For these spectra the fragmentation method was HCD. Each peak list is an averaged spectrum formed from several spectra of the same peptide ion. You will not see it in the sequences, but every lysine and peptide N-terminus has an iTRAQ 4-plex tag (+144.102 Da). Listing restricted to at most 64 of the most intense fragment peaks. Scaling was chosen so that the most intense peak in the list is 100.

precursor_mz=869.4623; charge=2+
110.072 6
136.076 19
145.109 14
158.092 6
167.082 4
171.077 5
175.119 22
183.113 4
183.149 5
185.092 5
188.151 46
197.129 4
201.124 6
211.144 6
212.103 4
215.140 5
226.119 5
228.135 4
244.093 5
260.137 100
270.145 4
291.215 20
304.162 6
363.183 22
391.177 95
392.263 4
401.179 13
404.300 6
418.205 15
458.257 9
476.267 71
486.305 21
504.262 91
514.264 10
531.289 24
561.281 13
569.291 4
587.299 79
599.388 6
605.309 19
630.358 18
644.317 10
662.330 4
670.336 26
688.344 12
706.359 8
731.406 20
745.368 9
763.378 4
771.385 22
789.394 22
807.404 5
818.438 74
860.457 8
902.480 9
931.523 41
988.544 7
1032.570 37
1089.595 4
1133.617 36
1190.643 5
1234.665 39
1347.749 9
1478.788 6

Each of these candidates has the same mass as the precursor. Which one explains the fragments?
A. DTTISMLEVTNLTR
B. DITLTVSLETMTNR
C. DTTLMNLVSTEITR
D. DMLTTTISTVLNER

Answer: D (DMLTTTISTVLNER). Totals of matched b and y ions: 4 for A, 3 for B, 5 for C and 19 for D.

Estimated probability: 99%
Peak labels: [(175.119, "y1"), (304.162, "y2"), (418.205, "y3"), (531.289, "y4"), (630.358, "y5"), (731.406, "y6"), (818.438, "y7"), (931.523, "y8"), (1032.570, "y9"), (1133.617, "y10"), (1234.665, "y11"), (1347.749, "y12"), (1478.788, "y13"), (260.137, "b1"), (391.177, "b2"), (504.262, "b3"), (605.309, "b4"), (706.359, "b5"), (807.404, "b6"), (158.092, "y1-NH3"), (401.179, "y3-NH3"), (514.264, "y4-NH3"), (587.299, "b4-H2O"), (688.344, "b5-H2O"), (789.394, "b6-H2O"), (902.480, "b7-H2O"), (363.183, "a2"), (476.267, "a3"), (860.457, "p-H2O 2+"), (183.113, "internal-IS-H2O"), (197.129, "internal-LT-H2O"), (201.124, "internal-IS"), (215.140, "internal-LT"), (228.135, "internal-LN"), (244.093, "internal-NE"), (145.109, "intact tag")]